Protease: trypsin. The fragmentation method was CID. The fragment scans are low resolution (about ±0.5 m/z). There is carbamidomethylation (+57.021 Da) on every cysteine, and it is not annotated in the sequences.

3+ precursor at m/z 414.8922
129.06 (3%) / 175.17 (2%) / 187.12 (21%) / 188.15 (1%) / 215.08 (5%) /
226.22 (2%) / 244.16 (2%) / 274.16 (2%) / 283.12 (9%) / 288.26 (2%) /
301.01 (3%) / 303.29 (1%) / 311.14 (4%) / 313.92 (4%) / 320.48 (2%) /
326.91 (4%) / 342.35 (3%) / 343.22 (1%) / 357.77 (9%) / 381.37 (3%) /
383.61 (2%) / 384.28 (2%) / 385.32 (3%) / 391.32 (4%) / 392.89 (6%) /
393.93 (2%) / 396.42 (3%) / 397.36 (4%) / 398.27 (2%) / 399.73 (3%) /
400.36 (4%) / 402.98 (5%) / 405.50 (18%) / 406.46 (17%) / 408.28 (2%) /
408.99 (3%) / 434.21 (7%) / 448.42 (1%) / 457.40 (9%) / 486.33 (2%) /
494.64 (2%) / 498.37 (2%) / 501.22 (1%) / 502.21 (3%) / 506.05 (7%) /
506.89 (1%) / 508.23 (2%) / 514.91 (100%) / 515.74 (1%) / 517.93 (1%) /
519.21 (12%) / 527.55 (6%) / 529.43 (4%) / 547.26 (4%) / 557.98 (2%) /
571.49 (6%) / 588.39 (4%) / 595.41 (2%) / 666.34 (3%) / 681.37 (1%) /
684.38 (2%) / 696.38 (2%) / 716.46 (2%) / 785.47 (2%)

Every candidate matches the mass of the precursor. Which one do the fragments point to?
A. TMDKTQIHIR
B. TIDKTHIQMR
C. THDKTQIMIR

B fits best. For the b and y ions, the match counts are 7 for A, 14 for B and 4 for C.

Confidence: 99%
Peak assignments: y1 at 175.17; y3 at 434.21; y4 at 547.26; y6 at 785.47; y7^2+ at 457.40; y8^2+ at 514.91; y9^2+ at 571.49; b2 at 215.08; b7^2+ at 405.50; a2 at 187.12